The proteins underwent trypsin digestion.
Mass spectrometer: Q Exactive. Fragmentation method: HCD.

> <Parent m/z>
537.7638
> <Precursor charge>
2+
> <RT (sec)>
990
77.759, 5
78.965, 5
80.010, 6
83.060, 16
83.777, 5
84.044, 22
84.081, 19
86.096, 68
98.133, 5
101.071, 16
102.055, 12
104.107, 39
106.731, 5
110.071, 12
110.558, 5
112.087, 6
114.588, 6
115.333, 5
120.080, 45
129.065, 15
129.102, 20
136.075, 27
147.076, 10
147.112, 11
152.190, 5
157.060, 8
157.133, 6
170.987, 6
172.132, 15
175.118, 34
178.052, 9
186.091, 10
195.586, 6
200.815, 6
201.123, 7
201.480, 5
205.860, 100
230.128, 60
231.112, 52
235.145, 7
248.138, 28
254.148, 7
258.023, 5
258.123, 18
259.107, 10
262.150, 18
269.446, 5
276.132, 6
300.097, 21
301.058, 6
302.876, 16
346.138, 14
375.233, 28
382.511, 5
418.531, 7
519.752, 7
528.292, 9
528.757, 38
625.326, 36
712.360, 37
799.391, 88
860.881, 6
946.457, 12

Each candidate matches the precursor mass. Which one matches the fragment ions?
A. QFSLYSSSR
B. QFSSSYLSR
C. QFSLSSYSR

B fits best. b and y ions matched: 6 for A, 8 for B and 6 for C.

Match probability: 0.99
Identified fragments: 799.391 = y7, 86.096 = L/I immonium, 120.080 = F immonium, 528.757 = precursor-H2O^2+, 712.360 = y6, 625.326 = y5, 175.118 = y1, 248.138 = a2, 375.233 = y3, 136.075 = Y immonium, 84.044 = Q-NH3 immonium, 258.123 = b2-H2O, 262.150 = y2, 101.071 = a1, 346.138 = b3-NH3, 946.457 = y8, 259.107 = b2-NH3, 201.123 = int. LS, 112.087 = R-NH3 immonium, 276.132 = b2